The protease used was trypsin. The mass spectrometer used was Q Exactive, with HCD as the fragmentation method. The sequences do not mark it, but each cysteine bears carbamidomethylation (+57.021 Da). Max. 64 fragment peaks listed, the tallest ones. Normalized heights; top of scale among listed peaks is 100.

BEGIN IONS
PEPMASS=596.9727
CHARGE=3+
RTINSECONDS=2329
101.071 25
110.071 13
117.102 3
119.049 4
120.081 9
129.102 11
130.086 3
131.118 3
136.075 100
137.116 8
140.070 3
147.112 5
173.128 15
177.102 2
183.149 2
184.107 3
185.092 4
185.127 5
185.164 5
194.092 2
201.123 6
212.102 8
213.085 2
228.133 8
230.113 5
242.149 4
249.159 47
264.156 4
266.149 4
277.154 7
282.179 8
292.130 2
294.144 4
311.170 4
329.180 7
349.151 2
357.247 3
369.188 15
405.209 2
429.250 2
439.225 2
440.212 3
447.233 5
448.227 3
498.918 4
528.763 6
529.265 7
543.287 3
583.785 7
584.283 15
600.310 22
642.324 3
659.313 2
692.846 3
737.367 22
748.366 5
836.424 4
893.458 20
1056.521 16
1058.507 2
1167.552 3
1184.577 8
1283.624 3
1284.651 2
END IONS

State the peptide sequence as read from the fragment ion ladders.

Given a precursor m/z of 596.9727 and a charge of 3+, the neutral mass equals 1787.896 Da.

y ladder (C-terminus first), start = water + proton (19.018):
y1 185.127: +166.109 = R(+10.01)
y2 282.179: +97.052 = P
y3 429.250: +147.071 = F
y4 543.287: +114.037 = N
y5 600.310: +57.023 = G
y6 737.367: +137.057 = H
y(n) 893.458: +156.091 = possibly R, or G + V (order not shown)
y(n) 1056.521: +163.063 = Y
y(n) 1184.577: +128.056 = Q
Between the last y ion and the whole peptide (MH+): 604.33 = residues left unassigned

For the b series, read from the N-terminus and start from a proton (1.007):
b2 277.154: +276.147 = possibly L/I + Y (order not shown)
b3 405.209: +128.055 = Q

From b 405.209, y 1184.577 and the neutral mass: 200.12 = possibly L/I + S, or T + V (order not shown)

That gives (276.147 Da)Q(200.12 Da)QY(156.091 Da)HGNFPR[+10.0083]; these steps do not settle the rest.

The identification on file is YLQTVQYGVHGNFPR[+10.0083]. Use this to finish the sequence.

The gap of 276.147 is YL, calculated 276.147.
The gap of 200.12 is TV, calculated 200.116.
The gap of 156.091 is GV, calculated 156.090.
Whole peptide: calculated 1787.898 Da, measured 1787.896.

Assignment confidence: 99%
Fragment matches:
185.127,y1
282.179,y2
429.250,y3
543.287,y4
600.310,y5
737.367,y6
369.188,y6²⁺
893.458,y8
447.233,y8²⁺
1056.521,y9
528.763,y9²⁺
1184.577,y10
642.324,y11²⁺
692.846,y12²⁺
277.154,b2
405.209,b3
1167.552,y10-NH3
584.283,y10-NH3²⁺
748.366,y13-NH3²⁺
249.159,a2
173.128,int. TV-CO
201.123,int. TV
212.102,int. QT-H2O
228.133,int. VQ
230.113,int. QT
242.149,int. LQ
292.130,int. QY
311.170,int. QTV-H2O
329.180,int. QTV
349.151,int. QYG
101.071,imm. Q
110.071,imm. H
120.081,imm. F
136.075,imm. Y
529.265,y9²⁺ isotope